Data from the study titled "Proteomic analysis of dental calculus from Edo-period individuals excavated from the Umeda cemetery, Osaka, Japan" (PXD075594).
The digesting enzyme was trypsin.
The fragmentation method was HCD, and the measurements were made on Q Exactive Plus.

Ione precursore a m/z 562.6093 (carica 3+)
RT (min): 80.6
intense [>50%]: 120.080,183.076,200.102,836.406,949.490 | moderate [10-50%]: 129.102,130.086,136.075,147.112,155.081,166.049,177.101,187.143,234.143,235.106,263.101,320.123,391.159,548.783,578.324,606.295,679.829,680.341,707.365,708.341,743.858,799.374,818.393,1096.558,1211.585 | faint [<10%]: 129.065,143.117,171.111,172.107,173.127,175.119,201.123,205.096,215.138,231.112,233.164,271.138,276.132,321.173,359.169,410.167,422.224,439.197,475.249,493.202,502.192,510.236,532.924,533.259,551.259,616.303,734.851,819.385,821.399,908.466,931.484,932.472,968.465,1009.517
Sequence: AQAGFDFLQ(+0.98)ERTSSK
Confidence: confident
Modifications: deamidation on Q9
Elemental formula: C73H112N20O26
Matched intensity: 81%
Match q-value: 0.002
Observed mass: 1684.806 Da
What each peak is: 120.08 = F immonium, 129.07 = internal-AG, 129.10 = y1-H2O+, 130.09 = y1-NH3+, 147.11 = y1+, 172.11 = a2+, 177.10 = internal-GF-CO, 183.08 = b2-NH3+, 200.10 = b2+, 205.10 = internal-GF, 234.14 = y2+, 235.11 = internal-FD-CO, 263.10 = internal-FD, 271.14 = b3+, 276.13 = internal-AGF, 320.12 = internal-GFD, 321.17 = y3+, 391.16 = internal-AGFD, 410.17 = internal-FDF, 422.22 = y4+, 475.25 = y8++, 548.78 = y9++, 578.32 = y5+, 606.30 = y10++, 679.83 = y11++, 707.37 = y6+, 708.34 = y12++, 734.85 = y13-H2O++, 743.86 = y13++, 799.37 = y14-NH3++, 818.39 = y7-H2O+, 819.39 = y7-NH3+, 836.41 = y7+, 931.48 = y8-H2O+, 932.47 = y8-NH3+, 949.49 = y8+, 1096.56 = y9+, 1211.59 = y10+